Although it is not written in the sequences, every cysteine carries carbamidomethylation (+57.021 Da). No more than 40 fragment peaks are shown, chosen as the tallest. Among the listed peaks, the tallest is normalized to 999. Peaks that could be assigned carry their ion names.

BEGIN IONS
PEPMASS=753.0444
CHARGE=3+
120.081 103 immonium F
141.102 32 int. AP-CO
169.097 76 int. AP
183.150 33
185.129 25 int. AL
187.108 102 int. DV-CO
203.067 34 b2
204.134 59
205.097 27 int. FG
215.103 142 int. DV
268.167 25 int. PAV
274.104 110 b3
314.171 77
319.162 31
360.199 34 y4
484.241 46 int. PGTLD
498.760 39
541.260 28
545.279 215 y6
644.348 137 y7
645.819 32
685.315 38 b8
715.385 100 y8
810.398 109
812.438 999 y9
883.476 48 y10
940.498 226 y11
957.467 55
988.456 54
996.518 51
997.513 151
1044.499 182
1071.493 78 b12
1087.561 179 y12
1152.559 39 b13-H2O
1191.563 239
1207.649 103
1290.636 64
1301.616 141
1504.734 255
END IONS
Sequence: SDALGSGPGTLDVFGAPAVGQGAGR
Confidence in the match: very high
Mods: none | Molecular formula: C96H153N29O34 | Precursor error: -0.9 ppm | Explained intensity: 62% | Protein match: Spondin-2 isoform X1 (LOC113505812, A0A7E5WVX9) | Location: 90-114 | Organism: Trichoplusia ni

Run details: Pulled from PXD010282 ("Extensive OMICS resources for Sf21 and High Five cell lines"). Species in the dataset: Spodoptera frugiperda and Trichoplusia ni. Cell pellets lysed by sonication in RapiGest, reduced/alkylated, TCA precipitated, LysC/trypsin digested, HLB desalted, offline high-pH RP fractionation into 10 pooled fractions; nanoLC-MS/MS DDA HCD on Orbitrap Fusion Lumos. The proteins underwent trypsin digestion. Note that fragments of known charge are reported as if singly charged.